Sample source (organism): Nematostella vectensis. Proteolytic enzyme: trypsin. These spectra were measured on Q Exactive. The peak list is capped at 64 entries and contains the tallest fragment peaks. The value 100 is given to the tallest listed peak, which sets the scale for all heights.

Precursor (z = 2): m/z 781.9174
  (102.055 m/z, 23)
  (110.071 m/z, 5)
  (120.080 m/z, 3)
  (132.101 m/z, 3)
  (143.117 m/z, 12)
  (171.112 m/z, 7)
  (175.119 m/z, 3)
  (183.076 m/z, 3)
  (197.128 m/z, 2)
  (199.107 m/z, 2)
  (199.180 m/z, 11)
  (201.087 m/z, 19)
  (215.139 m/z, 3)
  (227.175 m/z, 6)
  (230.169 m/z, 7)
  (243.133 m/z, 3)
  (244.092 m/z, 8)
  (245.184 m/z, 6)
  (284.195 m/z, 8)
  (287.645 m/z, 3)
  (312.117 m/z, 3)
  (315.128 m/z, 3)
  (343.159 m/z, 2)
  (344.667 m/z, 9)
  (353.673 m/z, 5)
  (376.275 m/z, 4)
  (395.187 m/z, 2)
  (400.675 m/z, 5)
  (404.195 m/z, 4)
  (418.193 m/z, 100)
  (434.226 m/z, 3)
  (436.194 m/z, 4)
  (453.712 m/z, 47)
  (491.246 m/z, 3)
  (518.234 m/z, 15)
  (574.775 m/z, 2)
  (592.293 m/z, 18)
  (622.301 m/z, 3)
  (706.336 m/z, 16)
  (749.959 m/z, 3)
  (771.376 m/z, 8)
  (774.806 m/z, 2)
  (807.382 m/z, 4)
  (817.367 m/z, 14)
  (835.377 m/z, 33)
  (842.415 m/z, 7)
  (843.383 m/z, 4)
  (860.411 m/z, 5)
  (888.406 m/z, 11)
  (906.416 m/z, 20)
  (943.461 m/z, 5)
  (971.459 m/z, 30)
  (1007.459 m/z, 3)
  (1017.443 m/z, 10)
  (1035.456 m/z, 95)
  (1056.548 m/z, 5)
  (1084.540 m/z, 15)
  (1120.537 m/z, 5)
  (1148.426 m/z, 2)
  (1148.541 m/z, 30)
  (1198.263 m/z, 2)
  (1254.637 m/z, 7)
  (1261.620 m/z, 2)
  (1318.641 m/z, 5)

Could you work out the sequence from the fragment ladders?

The precursor appears at m/z 781.9174 with charge 2+; its neutral mass is 1561.820 Da.

Beginning at a proton (1.007), read the b ions from the N-terminus:
b2 434.226: +433.219 = a gap consistent with G + M(+15.99), after taking off the terminal +229.16
b3 491.246: +57.020 = G
b4 592.293: +101.047 = T
b5 706.336: +114.043 = N
b6 835.377: +129.041 = E
b7 906.416: +71.039 = A
b8 1035.456: +129.040 = E
b9 1148.541: +113.085 = L/I
b10 1261.620: +113.079 = L/I
b11 1318.641: +57.021 = G
Gap from the last b ion to MH+ - H2O: 226.18 = a mass that would fit L/I + L/I

Together the steps give [gap 433.219]GTNEAELLG[gap 226.18], with each open stretch written as its mass. L = Leu or Ile.

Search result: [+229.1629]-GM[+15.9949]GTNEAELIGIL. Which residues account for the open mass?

[+229.1629]-GM[+15.9949] accounts for the 433.219 gap (calc. 433.220).
IL accounts for the 226.18 gap (calc. 226.168).
Calculated mass 1561.822 Da; observed 1561.820 Da.

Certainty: almost certain
Fragment matches: 102.055 is E immonium; 132.101 is y1; 227.175 is y2-18; 230.169 is intact tag; 245.184 is y2; 284.195 is y3-18; 315.128 is internal NEA; 434.226 is b2; 491.246 is b3; 592.293 is b4; 706.336 is b5; 771.376 is b6-64; 807.382 is a6; 817.367 is b6-18; 835.377 is b6; 842.415 is b7-64; 888.406 is b7-18; 906.416 is b7; 971.459 is b8-64; 1007.459 is a8; 1017.443 is b8-18; 1035.456 is b8; 1084.540 is b9-64; 1148.541 is b9; 1261.620 is b10; 1318.641 is b11